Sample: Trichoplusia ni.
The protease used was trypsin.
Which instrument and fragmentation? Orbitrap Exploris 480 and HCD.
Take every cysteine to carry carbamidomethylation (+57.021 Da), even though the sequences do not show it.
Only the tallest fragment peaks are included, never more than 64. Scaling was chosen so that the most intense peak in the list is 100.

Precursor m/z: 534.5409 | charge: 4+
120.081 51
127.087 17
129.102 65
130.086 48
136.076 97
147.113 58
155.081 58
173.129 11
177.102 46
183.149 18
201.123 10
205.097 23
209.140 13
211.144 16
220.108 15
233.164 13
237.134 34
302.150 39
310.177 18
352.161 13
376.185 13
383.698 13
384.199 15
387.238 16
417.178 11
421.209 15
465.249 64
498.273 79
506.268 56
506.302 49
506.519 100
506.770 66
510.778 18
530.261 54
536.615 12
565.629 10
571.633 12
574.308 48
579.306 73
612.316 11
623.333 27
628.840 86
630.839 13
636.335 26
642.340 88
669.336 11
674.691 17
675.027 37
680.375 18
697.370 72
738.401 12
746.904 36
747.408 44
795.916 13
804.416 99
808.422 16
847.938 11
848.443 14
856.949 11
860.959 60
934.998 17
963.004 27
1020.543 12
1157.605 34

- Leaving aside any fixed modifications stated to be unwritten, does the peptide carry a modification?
  No, none to report.

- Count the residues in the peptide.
  It contains 19 residues.

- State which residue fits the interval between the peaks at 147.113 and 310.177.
  The residue matching the gap of 163.064 is tyrosine (Y), residue mass 163.063.

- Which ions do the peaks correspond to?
  506.519: y18++++ isotope, 804.416: y14++, 136.076: imm. Y, 642.340: y17+++, 628.840: y11++, 498.273: y13+++, 579.306: y10++, 697.370: y12++, 506.770: y18++++ 2nd isotope, 129.102: y1-H2O, 465.249: y12+++, 860.959: y15++, 147.113: y1, 155.081: int PG, 506.268: y18++++, 530.261: int PGFID, 120.081: imm. F, 130.086: y1-NH3, 574.308: y15+++, 177.102: int GF-CO, 747.408: y13++ isotope, 302.150: int PGF, 675.027: y18+++ isotope, 746.904: y13++, 1157.605: y10, 237.134: int VH, 623.333: y16+++, 963.004: y17++, 636.335: y6, 205.097: int GF, 310.177: y2, 510.778: y9++, 183.149: a2, 127.087: int PG-CO, 674.691: y18+++, 211.144: b2, 376.185: int FID, 209.140: int VH-CO, 352.161: int DVH, 536.615: y14+++, 1020.543: y9

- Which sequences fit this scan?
  LPGFIDVHVHVREPGATYK (99%)